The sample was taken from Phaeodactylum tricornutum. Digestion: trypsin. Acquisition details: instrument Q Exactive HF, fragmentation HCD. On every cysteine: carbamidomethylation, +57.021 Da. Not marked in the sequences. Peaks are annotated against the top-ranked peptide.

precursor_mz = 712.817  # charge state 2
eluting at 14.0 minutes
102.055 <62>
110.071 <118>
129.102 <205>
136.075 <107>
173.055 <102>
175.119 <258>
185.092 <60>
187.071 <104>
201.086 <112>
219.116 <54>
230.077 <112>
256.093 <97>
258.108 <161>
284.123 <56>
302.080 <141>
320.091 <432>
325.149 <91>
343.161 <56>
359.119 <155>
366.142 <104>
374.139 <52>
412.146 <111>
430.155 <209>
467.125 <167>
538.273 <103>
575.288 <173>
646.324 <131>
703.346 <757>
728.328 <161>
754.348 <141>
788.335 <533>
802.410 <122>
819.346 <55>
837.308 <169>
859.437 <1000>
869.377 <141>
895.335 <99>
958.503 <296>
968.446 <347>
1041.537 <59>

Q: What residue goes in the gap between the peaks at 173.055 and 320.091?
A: The separation is 147.036, consistent with methionine (M) with oxidation at residue mass 147.035.

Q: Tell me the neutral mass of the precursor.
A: By the relation M = (m/z − 1.00728) × 2, M is 1423.619 Da.

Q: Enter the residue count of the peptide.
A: 14 amino acid residues.

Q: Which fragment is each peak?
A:
* 173.055 = b2
* 175.119 = y1
* 256.093 = b3-CH4SO
* 302.080 = b3-H2O
* 320.091 = b3
* 467.125 = b4
* 575.288 = y5
* 646.324 = y6
* 703.346 = y7
* 802.410 = y8
* 859.437 = y9
* 958.503 = y10
* 1041.537 = y11-CH4SO

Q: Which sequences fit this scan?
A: DGM(+15.99)M(+15.99)VGVGAGQQSR
Confidence: confident

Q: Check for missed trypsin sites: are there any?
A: No missed cleavages.

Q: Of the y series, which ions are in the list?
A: y1, y5, y6, y7, y8, y9 and y10.